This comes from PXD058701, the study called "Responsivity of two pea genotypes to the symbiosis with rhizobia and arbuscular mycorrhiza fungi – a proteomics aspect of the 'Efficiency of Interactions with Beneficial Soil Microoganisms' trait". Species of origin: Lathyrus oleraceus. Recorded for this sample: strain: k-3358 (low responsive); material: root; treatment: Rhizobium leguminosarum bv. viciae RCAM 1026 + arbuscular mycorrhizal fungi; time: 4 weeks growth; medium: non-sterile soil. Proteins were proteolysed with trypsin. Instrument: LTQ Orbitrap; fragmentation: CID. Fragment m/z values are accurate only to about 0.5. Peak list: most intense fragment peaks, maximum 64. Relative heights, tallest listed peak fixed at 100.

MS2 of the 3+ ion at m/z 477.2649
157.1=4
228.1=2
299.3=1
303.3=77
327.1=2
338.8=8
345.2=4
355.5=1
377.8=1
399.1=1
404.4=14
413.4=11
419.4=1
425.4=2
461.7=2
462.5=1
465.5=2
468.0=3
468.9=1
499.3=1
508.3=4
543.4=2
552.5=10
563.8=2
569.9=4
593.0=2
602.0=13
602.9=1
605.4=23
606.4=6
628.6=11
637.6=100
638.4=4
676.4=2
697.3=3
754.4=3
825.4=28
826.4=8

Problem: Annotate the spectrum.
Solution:
345.2	y3 +GLR
508.3	y4 +Y
605.4	y5 +P
303.3	y5++
338.8	y6++ +A
552.5	y10++
602.0	y11++ +V
637.6	y12++ +A
425.4	y12+++
228.1	b3 +GVA
327.1	b4 +V
754.4	b8
825.4	b9 +A
413.4	b9++
461.7	b10++ +P
404.4	b9-H2O++
628.6	b13++ or y12-H2O++
606.4	y5 iso1
826.4	b9 iso1

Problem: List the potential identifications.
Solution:
* GVAVKDPSAPYGLR	0.99

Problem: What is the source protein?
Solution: Lipoxygenase (loxN3, B7Z177, Pisum sativum), residues 616 to 629; number of other genes with the same peptide: 2.

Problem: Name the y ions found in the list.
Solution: y3, y4, y5, y6, y10, y11 and y12.

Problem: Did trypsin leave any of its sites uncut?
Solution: Number missed: 1, directly after K5.

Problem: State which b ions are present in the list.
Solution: b3, b4, b8, b9 and b10.